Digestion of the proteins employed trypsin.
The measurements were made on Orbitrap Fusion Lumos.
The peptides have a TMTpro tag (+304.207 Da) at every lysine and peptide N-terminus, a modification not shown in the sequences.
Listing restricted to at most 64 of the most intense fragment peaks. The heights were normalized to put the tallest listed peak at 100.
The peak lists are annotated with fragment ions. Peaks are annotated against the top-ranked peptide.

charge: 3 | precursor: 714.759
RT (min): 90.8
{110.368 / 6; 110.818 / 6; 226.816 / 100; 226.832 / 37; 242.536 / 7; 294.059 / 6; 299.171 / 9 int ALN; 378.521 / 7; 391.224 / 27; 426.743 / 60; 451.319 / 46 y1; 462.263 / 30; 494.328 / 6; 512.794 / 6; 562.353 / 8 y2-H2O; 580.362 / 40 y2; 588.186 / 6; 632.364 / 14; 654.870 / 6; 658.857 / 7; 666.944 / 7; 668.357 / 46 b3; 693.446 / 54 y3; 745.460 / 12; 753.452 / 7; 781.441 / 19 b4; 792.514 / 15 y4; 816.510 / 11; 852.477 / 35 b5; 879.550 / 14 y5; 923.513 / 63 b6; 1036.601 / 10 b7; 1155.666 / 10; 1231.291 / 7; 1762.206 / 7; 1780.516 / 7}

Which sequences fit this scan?
FTDIAALNLSVLEK
Conf.: confident